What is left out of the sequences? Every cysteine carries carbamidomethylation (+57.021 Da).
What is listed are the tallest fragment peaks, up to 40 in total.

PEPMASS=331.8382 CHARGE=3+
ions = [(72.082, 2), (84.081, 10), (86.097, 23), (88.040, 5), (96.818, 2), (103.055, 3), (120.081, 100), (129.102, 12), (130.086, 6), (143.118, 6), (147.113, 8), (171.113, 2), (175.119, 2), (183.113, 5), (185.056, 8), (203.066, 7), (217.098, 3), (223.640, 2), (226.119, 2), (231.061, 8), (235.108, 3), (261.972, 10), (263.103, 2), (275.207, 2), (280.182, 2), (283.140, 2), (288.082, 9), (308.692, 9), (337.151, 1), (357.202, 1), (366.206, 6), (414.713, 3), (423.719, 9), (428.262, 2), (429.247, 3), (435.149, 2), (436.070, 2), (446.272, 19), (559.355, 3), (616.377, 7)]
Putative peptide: FDDGLGNKK (almost certain)
Elemental formula: C43H68N12O15; Theoretical neutral mass: 992.4927 Da; Explained intensity: 86%; Bonds covered: 7 of 8; Measured neutral mass: 992.493 Da; Stretches of unproven order: G6-N7
Fragment matches: {"y1 +K": 147.113, "y2 +K": 275.207, "y4 +GN": 446.272, "y4^2": 223.640, "y5 +L": 559.355, "y5^2": 280.182, "y6 +G": 616.377, "y6^2": 308.692, "y7^2 +D": 366.206, "y8^2 +D": 423.719, "b2 +FD": 263.103, "b4 +DG": 435.149, "y1-18": 129.102, "y1-17": 130.086, "y4-18": 428.262, "y4-17": 429.247, "y7-18^2": 357.202, "y8-18^2": 414.713, "a2": 235.108, "GL-28 internal": 143.118, "GL internal": 171.113, "DD-28 internal": 203.066, "DD internal": 231.061, "DDG internal": 288.082, "immonium K-17": 84.081, "immonium L/I": 86.097, "immonium D": 88.040, "immonium F": 120.081}

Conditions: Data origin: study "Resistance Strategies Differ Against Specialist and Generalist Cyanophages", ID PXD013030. The proteins had been digested by trypsin. Instrument used: Q Exactive. Fragmentation used: HCD.